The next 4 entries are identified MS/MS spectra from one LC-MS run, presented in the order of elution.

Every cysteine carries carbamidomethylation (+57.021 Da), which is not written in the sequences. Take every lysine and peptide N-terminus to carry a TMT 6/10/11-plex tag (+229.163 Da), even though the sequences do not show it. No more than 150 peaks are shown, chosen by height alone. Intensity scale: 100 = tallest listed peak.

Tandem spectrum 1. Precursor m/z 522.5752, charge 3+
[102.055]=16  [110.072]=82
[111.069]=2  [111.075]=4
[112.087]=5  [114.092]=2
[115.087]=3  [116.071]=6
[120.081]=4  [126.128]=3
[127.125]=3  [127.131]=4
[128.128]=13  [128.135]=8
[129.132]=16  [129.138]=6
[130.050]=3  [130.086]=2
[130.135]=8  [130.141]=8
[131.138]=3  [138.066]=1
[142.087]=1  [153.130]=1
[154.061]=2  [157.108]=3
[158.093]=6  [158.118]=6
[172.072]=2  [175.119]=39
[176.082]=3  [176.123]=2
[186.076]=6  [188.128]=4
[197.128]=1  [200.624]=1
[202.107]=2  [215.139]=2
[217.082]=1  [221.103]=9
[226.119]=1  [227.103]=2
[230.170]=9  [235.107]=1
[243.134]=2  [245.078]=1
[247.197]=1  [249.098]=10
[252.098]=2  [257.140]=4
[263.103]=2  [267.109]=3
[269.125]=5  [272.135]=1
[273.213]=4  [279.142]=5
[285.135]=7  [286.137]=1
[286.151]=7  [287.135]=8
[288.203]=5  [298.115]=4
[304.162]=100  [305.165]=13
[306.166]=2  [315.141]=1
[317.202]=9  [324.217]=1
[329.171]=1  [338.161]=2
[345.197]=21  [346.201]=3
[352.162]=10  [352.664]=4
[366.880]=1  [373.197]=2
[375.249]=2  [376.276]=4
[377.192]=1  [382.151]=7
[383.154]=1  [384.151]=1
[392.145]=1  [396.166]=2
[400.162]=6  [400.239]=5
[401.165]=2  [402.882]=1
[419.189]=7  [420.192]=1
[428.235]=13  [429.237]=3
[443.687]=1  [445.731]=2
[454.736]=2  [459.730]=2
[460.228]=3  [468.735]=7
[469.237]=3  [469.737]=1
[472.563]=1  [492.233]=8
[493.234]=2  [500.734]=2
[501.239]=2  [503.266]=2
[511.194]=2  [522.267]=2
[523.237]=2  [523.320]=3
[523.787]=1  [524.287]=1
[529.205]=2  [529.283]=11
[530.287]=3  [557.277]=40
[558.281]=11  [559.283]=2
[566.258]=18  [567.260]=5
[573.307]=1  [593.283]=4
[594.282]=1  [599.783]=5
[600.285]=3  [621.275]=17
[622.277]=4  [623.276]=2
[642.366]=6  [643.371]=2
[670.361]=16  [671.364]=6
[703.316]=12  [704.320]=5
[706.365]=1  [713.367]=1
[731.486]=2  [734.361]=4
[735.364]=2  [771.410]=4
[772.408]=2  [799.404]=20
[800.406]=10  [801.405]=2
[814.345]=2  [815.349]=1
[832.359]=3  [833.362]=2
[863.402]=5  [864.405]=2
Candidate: DM(+15.99)ELEHFDER, secure
Peak labels: [(102.055, "immonium E"), (110.072, "immonium H"), (111.075, "immonium H isotope"), (112.087, "immonium R-NH3"), (120.081, "immonium F"), (126.128, "reporter ion"), (127.125, "reporter ion"), (127.131, "reporter ion"), (128.128, "reporter ion"), (128.135, "reporter ion"), (129.132, "reporter ion"), (129.138, "reporter ion"), (130.135, "reporter ion"), (130.141, "reporter ion"), (131.138, "reporter ion"), (157.108, "y1-H2O"), (158.093, "y1-NH3"), (175.119, "y1"), (176.123, "y1 isotope"), (215.139, "EL-CO internal"), (217.082, "DE-CO internal"), (230.170, "whole tag"), (235.107, "FD-CO internal"), (243.134, "EL internal"), (245.078, "DE internal"), (249.098, "EH-H2O internal"), (257.140, "HF-CO internal"), (263.103, "FD internal"), (267.109, "EH internal"), (285.135, "HF internal"), (286.137, "HF internal isotope"), (286.151, "y2-H2O"), (287.135, "y2-NH3"), (304.162, "y2"), (305.165, "y2 isotope"), (306.166, "y2 2nd isotope"), (317.202, "a1"), (345.197, "b1"), (346.201, "b1 isotope"), (352.162, "y5++"), (352.664, "y5++ isotope"), (392.145, "FDE internal"), (400.162, "HFD internal"), (401.165, "HFD internal isotope"), (419.189, "y3"), (420.192, "y3 isotope"), (428.235, "b2-CH4SO"), (429.237, "b2-CH4SO isotope"), (492.233, "b2"), (493.234, "b2 isotope"), (500.734, "b6++"), (501.239, "b6++ isotope"), (529.205, "EHFD internal"), (557.277, "b3-CH4SO"), (558.281, "b3-CH4SO isotope"), (559.283, "b3-CH4SO 2nd isotope"), (566.258, "y4"), (567.260, "y4 isotope"), (593.283, "a3"), (594.282, "a3 isotope"), (621.275, "b3"), (622.277, "b3 isotope"), (623.276, "b3 2nd isotope"), (670.361, "b4-CH4SO"), (671.364, "b4-CH4SO isotope"), (703.316, "y5"), (704.320, "y5 isotope"), (706.365, "a4"), (734.361, "b4"), (735.364, "b4 isotope"), (799.404, "b5-CH4SO"), (800.406, "b5-CH4SO isotope"), (801.405, "b5-CH4SO 2nd isotope"), (814.345, "y6-H2O"), (815.349, "y6-H2O isotope"), (832.359, "y6"), (833.362, "y6 isotope"), (863.402, "b5"), (864.405, "b5 isotope")]

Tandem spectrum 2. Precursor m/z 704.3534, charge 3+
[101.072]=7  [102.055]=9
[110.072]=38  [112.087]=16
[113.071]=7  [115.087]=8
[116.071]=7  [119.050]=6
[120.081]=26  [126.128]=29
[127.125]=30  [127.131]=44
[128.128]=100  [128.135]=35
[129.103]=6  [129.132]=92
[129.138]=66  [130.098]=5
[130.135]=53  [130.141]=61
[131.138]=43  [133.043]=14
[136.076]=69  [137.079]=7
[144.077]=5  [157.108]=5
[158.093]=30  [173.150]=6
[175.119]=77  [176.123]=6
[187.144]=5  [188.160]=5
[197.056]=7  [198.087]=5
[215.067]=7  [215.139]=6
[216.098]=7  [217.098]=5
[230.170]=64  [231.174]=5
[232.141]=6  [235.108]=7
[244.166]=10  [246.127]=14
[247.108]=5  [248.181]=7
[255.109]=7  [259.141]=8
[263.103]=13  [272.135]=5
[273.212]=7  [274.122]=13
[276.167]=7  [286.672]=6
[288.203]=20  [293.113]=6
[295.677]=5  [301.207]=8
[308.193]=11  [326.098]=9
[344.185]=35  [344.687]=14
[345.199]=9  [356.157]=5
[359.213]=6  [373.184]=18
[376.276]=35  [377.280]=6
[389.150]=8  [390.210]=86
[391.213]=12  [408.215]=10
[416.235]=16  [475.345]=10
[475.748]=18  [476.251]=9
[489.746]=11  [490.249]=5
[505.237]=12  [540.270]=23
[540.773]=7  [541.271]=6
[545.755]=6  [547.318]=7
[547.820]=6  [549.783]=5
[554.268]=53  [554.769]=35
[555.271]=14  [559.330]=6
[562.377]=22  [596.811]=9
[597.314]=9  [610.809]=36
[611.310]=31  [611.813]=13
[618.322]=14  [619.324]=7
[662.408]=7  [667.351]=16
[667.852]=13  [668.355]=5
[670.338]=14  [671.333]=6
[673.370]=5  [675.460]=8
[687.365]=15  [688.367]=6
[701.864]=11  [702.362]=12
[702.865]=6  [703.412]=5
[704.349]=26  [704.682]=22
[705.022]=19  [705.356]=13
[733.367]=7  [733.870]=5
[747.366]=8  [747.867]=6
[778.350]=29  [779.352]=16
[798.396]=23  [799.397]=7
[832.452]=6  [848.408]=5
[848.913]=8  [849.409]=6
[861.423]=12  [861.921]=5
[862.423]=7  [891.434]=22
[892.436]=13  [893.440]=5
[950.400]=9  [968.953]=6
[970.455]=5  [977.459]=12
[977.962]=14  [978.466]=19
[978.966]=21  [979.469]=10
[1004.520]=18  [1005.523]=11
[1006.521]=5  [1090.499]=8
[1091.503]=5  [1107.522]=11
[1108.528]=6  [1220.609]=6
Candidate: ADRDQYELLCLDNTR, secure
Peak labels: [(101.072, "immonium Q"), (102.055, "immonium E"), (112.087, "immonium R-NH3"), (126.128, "reporter ion"), (127.125, "reporter ion"), (127.131, "reporter ion"), (128.128, "reporter ion"), (128.135, "reporter ion"), (129.132, "reporter ion"), (129.138, "reporter ion"), (130.135, "reporter ion"), (130.141, "reporter ion"), (131.138, "reporter ion"), (133.043, "immonium C(cam)"), (136.076, "immonium Y"), (137.079, "immonium Y isotope"), (157.108, "y1-H2O"), (158.093, "y1-NH3"), (175.119, "y1"), (176.123, "y1 isotope"), (198.087, "NT-H2O internal"), (216.098, "NT internal"), (230.170, "whole tag"), (231.174, "whole tag isotope"), (246.127, "LC-CO internal"), (259.141, "y2-NH3"), (272.135, "DR internal"), (273.212, "a1"), (274.122, "LC internal"), (276.167, "y2"), (286.672, "b3++"), (293.113, "YE internal"), (301.207, "b1"), (344.185, "b4++"), (344.687, "b4++ isotope"), (373.184, "y3-NH3"), (389.150, "CLD internal"), (390.210, "y3"), (391.213, "y3 isotope"), (408.215, "b5++"), (416.235, "b2"), (489.746, "b6++"), (490.249, "b6++ isotope"), (505.237, "y4"), (545.755, "b7-NH3++"), (554.268, "b7++"), (554.769, "b7++ isotope"), (555.271, "b7++ 2nd isotope"), (610.809, "b8++"), (611.310, "b8++ isotope"), (611.813, "b8++ 2nd isotope"), (618.322, "y5"), (619.324, "y5 isotope"), (667.351, "b9++"), (667.852, "b9++ isotope"), (668.355, "b9++ 2nd isotope"), (670.338, "b4-NH3"), (687.365, "b4"), (688.367, "b4 isotope"), (704.349, "parent+++"), (704.682, "parent+++ isotope"), (705.022, "parent+++ 2nd isotope"), (705.356, "parent+++ 3rd isotope"), (747.366, "b10++"), (747.867, "b10++ isotope"), (778.350, "y6"), (779.352, "y6 isotope"), (798.396, "b5-NH3"), (799.397, "b5-NH3 isotope"), (848.408, "y13++"), (848.913, "y13++ isotope"), (849.409, "y13++ 2nd isotope"), (861.423, "b12++"), (861.921, "b12++ isotope"), (862.423, "b12++ 2nd isotope"), (891.434, "y7"), (892.436, "y7 isotope"), (893.440, "y7 2nd isotope"), (1004.520, "y8"), (1005.523, "y8 isotope"), (1006.521, "y8 2nd isotope"), (1090.499, "b7-NH3"), (1091.503, "b7-NH3 isotope"), (1107.522, "b7"), (1108.528, "b7 isotope"), (1220.609, "b8")]

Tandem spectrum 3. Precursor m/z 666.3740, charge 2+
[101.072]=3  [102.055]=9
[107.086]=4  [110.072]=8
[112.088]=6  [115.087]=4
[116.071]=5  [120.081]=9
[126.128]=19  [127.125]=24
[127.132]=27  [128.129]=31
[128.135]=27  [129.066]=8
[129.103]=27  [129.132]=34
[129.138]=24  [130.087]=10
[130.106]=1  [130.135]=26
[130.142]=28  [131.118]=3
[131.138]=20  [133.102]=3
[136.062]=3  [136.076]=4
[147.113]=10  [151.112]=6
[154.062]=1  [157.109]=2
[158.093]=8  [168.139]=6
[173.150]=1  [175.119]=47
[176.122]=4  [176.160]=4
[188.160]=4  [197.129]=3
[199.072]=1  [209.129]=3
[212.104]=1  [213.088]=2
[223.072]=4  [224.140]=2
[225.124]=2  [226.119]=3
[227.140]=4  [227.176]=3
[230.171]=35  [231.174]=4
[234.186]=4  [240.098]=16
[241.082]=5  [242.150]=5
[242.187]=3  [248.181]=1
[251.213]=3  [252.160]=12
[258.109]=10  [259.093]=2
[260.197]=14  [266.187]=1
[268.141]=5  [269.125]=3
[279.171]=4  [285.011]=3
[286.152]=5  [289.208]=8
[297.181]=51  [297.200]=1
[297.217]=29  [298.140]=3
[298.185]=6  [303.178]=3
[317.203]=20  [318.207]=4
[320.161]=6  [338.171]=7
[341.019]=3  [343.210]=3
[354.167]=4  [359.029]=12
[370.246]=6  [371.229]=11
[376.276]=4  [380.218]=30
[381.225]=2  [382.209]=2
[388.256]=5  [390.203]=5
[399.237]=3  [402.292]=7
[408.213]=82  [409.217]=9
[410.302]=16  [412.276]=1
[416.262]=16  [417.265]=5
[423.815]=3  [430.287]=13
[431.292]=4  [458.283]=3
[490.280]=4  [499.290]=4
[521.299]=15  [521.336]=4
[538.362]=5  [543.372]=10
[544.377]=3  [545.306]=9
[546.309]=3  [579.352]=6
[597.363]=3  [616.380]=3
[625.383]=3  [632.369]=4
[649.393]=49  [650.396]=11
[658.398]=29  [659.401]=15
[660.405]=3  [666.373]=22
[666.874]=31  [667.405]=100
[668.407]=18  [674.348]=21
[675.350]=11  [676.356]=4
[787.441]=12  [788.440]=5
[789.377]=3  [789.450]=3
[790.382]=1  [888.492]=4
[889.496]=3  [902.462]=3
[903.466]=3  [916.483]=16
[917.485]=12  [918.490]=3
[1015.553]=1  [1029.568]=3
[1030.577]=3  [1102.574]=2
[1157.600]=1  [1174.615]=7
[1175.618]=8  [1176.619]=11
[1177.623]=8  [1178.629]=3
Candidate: SILDEELQR, secure
Peak labels: [(101.072, "immonium Q"), (102.055, "immonium E"), (112.088, "immonium R-NH3"), (126.128, "reporter ion"), (127.125, "reporter ion"), (127.132, "reporter ion"), (128.129, "reporter ion"), (128.135, "reporter ion"), (129.132, "reporter ion"), (129.138, "reporter ion"), (130.135, "reporter ion"), (130.142, "reporter ion"), (131.138, "reporter ion"), (157.109, "y1-H2O"), (158.093, "y1-NH3"), (175.119, "y1"), (176.122, "y1 isotope"), (230.171, "whole tag"), (231.174, "whole tag isotope"), (286.152, "y2-NH3"), (289.208, "a1"), (303.178, "y2"), (317.203, "b1"), (318.207, "b1 isotope"), (399.237, "y3-NH3"), (402.292, "a2"), (412.276, "b2-H2O"), (416.262, "y3"), (417.265, "y3 isotope"), (430.287, "b2"), (431.292, "b2 isotope"), (543.372, "b3"), (544.377, "b3 isotope"), (545.306, "y4"), (546.309, "y4 isotope"), (658.398, "b4"), (659.401, "b4 isotope"), (660.405, "b4 2nd isotope"), (666.373, "parent++"), (666.874, "parent++ isotope"), (674.348, "y5"), (675.350, "y5 isotope"), (676.356, "y5 2nd isotope"), (787.441, "b5"), (788.440, "b5 isotope"), (789.377, "y6"), (789.450, "b5 2nd isotope"), (790.382, "y6 isotope"), (888.492, "a6"), (889.496, "a6 isotope"), (902.462, "y7"), (903.466, "y7 isotope"), (916.483, "b6"), (917.485, "b6 isotope"), (918.490, "b6 2nd isotope"), (1029.568, "b7"), (1030.577, "b7 isotope")]

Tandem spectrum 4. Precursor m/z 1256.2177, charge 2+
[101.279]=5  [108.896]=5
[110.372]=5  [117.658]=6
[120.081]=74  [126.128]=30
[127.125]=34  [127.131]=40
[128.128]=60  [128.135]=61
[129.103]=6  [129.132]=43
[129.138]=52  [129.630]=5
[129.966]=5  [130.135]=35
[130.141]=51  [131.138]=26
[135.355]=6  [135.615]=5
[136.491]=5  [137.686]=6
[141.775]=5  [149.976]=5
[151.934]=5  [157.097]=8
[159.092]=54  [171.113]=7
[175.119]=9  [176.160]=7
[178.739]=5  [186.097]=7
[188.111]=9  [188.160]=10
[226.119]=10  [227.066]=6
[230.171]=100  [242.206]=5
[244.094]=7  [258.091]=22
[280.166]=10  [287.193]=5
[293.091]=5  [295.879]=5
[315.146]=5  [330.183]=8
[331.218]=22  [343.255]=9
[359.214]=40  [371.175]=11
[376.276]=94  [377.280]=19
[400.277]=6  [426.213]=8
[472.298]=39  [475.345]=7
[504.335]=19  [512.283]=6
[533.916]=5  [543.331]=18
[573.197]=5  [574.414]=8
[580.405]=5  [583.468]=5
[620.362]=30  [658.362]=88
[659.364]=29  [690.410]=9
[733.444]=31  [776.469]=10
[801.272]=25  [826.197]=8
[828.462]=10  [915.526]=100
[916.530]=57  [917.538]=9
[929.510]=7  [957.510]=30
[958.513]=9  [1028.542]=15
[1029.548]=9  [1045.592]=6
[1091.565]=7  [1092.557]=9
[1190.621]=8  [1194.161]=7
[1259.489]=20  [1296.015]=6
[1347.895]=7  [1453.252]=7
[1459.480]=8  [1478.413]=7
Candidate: EIADLGEALATAVIPQWQK, secure
Peak labels: [(126.128, "reporter ion"), (127.125, "reporter ion"), (127.131, "reporter ion"), (128.128, "reporter ion"), (128.135, "reporter ion"), (129.132, "reporter ion"), (129.138, "reporter ion"), (130.135, "reporter ion"), (130.141, "reporter ion"), (131.138, "reporter ion"), (159.092, "immonium W"), (171.113, "LG internal"), (226.119, "PQ internal"), (230.171, "whole tag"), (315.146, "QW internal"), (331.218, "a1"), (359.214, "b1"), (376.276, "y1"), (377.280, "y1 isotope"), (472.298, "b2"), (504.335, "y2"), (543.331, "b3"), (658.362, "b4"), (659.364, "b4 isotope"), (690.410, "y3"), (733.444, "y11-H2O++"), (828.462, "b6"), (915.526, "y5"), (916.530, "y5 isotope"), (917.538, "y5 2nd isotope"), (929.510, "a7"), (957.510, "b7"), (958.513, "b7 isotope"), (1028.542, "b8"), (1029.548, "b8 isotope")]

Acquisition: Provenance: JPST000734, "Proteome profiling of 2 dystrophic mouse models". Material from Mus musculus was analysed. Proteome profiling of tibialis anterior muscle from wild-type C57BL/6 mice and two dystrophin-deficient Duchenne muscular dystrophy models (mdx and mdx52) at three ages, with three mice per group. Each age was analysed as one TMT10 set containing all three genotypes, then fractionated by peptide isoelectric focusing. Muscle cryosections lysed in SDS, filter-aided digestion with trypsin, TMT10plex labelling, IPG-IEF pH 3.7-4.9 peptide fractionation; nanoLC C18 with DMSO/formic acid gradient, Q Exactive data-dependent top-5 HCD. Sample conditions: strain: C57BL/6 background; material: tibialis anterior muscle; health: mixed: healthy and Duchenne muscular dystrophy models; multiplexed genotypes: wild type, mdx, mdx52 (3 mice each); fraction: IEF fraction 22. Digest: trypsin. Acquisition details: instrument Q Exactive, fragmentation HCD.